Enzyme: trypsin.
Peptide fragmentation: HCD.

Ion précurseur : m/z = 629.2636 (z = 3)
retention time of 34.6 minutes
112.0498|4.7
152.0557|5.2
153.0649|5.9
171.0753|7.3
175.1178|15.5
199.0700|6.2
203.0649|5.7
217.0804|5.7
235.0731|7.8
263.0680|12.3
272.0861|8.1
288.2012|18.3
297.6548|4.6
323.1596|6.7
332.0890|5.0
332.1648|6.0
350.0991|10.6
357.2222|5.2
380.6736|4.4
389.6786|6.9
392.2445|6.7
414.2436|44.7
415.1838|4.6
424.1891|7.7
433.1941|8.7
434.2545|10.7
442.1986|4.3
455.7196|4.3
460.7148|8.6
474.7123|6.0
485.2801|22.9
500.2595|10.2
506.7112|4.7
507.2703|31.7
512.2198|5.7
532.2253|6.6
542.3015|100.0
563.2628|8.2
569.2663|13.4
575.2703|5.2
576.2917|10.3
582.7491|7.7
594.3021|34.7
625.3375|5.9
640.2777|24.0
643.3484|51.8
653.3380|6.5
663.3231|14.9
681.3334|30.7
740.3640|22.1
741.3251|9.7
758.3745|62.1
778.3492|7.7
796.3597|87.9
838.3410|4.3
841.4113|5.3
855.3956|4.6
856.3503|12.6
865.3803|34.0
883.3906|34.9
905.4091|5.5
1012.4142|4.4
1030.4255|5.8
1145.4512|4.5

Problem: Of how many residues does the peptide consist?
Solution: The peptide has 15 residues.

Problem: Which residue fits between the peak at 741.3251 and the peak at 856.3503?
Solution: Peak-to-peak difference 115.0252; matches aspartate (D), residue mass 115.0269.

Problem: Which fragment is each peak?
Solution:
175.1178 y1 +R
288.2012 y2 +I
512.2198 y4 +GS[Phospho]
640.2777 y6 +GA
741.3251 y7 +T
856.3503 y8 +D
392.2445 b1 +[TMTpro]-S
507.2703 b2 +D
594.3021 b3 +S
681.3334 b4 +S
796.3597 b5 +D
883.3906 b6 +S
1030.4255 b7 +M[Oxidation]
1145.4512 b8 +D
357.2222 y3-H3PO4
414.2436 y4-H3PO4
485.2801 y5-H3PO4
542.3015 y6-H3PO4
643.3484 y7-H3PO4
758.3745 y8-H3PO4
838.3410 y8-H2O
905.4091 y9-H3PO4
576.2917 b3-H2O
663.3231 b4-H2O
778.3492 b5-H2O
865.3803 b6-H2O
1012.4142 b7-H2O
653.3380 a4
855.3956 a6
199.0700 internal DT-H2O
203.0649 internal DS
217.0804 internal DT
235.0731 internal SM[Oxidation]
263.0680 internal M[Oxidation]D
332.0890 internal DSM[Oxidation]-H2O
350.0991 internal DSM[Oxidation]

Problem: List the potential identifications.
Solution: [TMTpro]-SDSSDSM[Oxidation]DTGAGS[Phospho]IR - 0.99

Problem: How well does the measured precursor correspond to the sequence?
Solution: Against the calculated m/z of 629.2650, the error is -2.3 ppm.

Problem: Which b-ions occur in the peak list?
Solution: b1, b2, b3, b4, b5, b6, b7 and b8.

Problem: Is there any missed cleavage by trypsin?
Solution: None were missed.

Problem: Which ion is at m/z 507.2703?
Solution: mz=507.2703; ion=b2; description=the first 2 residues (SD), charge 1+